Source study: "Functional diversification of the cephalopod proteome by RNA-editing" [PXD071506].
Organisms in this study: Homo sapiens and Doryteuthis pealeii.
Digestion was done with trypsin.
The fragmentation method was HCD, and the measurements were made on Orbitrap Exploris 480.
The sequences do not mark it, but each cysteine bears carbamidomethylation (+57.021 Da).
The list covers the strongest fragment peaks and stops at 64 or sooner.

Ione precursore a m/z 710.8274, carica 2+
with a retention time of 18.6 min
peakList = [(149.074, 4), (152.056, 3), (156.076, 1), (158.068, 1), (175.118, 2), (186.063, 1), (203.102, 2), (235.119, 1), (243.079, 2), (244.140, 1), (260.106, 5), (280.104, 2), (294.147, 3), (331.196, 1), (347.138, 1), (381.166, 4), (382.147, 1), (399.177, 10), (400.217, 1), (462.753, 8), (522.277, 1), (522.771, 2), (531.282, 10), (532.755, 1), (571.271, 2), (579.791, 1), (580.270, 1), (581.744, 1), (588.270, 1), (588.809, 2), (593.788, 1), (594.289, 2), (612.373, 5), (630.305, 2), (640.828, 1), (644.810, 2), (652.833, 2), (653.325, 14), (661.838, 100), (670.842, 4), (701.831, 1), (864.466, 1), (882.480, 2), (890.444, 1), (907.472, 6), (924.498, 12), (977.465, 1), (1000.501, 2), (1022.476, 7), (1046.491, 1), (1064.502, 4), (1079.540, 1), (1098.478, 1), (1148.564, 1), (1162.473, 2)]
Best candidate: FNHPVQARES(ph)R, fairly high
PTMs: phosphorylation on S10; Elemental formula: C57H90N21O20P; Theoretical neutral mass: 1419.6409 Da; Bonds covered: 4 of 10; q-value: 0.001; Neutral mass: 1419.640 Da; Order not shown by the fragments: F1-N2, P4-E9
Annotation:
y_1 175.118
int. HP 235.119
y_2-H3PO4 244.140
b_3-H2O 381.166
b_3-NH3 382.147
b_3 399.177
y_8-H3PO4²⁺ 462.753
y_9-H3PO4²⁺ 531.282
y_9-H2O²⁺ 571.271
y_9²⁺ 580.270
p-H3PO4²⁺ 661.838
y_8-H3PO4 924.498
y_8 1022.476
b_9 1079.540
b_10-H3PO4 1148.564